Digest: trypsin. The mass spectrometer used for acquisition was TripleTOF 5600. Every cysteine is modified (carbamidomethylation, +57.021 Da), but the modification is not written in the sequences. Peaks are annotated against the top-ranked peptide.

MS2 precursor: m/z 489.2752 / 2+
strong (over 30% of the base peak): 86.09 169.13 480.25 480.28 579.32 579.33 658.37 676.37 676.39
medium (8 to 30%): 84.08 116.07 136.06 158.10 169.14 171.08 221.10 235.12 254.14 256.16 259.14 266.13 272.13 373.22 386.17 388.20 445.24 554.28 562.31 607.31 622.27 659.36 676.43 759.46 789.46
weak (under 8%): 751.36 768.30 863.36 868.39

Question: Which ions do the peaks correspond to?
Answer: y(4) (480.25), y(5) (579.32), y(6) (676.37), y(7) (789.46), y(2)-NH3 (259.14), y(5)-NH3 (562.31), y(6)-H2O (658.37), y(6)-NH3 (659.36), b(2)-H2O (171.08), b(5)-H2O (480.28), immonium L/I (86.09)

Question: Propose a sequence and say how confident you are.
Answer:
1. STIPVGFTR: confident

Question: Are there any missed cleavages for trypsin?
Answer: Missed cleavages: none.

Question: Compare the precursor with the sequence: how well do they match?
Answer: The computed m/z is 489.2744; the error is therefore +1.7 ppm.